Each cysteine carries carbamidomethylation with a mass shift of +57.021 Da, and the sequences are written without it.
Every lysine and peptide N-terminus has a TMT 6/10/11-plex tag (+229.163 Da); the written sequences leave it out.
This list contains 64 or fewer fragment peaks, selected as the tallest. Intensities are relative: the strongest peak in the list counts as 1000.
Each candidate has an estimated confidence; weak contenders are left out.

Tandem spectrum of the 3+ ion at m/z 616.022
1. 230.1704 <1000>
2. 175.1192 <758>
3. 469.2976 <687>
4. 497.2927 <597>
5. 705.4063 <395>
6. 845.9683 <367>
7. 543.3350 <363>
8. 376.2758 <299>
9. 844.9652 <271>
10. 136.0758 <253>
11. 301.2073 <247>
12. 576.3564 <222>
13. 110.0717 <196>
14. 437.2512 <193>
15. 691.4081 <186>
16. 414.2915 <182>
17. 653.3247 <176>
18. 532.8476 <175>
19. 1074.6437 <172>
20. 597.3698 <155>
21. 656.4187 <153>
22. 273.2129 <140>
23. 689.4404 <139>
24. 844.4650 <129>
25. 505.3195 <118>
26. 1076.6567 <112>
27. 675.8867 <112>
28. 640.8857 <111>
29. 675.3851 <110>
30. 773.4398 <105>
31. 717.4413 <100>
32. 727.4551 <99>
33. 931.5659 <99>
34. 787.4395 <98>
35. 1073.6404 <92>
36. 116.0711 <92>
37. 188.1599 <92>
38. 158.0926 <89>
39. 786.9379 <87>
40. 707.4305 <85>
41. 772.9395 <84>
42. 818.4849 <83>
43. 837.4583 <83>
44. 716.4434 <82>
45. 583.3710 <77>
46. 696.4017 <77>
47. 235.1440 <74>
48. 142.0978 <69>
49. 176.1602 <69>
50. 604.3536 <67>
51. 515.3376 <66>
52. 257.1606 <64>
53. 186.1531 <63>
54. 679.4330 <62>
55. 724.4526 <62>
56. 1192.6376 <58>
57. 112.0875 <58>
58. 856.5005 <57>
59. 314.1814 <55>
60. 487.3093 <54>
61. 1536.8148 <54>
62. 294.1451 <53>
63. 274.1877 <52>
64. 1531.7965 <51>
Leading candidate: D(-h2o)GLPLKESEYVR, 85%
Modified residues: dehydration on D1
Chemical formula: C78[13C]8H138N18[15N]2O24
Calculated monoisotopic mass: 1845.0402 Da
Backbone bonds with an ion: 8 of 11
Protein's organism: Mus musculus
Measured neutral mass: 1845.044 Da
Stretches of unproven order: D1-L3, P4-L5
Peak assignments: 112.09 imm. R-NH3, 136.08 imm. Y, 158.09 y1-NH3, 175.12 y1, 230.17 tag ion, 257.16 y2-NH3, 274.19 y2, 437.25 y3, 469.30 a3, 497.29 b3, 532.85 b6^2, 597.37 b7^2, 640.89 b8^2, 653.32 y5, 675.39 y9^2, 675.89 y9^2 isotope, 679.43 a5, 696.40 b9-H2O^2, 705.41 b9^2, 707.43 b5, 786.94 b10^2, 787.44 b10^2 isotope

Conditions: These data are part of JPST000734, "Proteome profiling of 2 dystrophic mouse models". Organism of origin: Mus musculus. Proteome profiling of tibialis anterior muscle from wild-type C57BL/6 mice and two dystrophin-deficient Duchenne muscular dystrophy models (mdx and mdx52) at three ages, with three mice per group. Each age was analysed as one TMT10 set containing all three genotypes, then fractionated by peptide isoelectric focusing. Conditions of this sample: strain: C57BL/6 background; material: tibialis anterior muscle; health: mixed: healthy and Duchenne muscular dystrophy models; time: 80 weeks of age; multiplexed genotypes: wild type, mdx, mdx52 (3 mice each); fraction: IEF fraction 58. Digestion of the proteins employed trypsin. Instrument used: Q Exactive. Fragmentation used: HCD.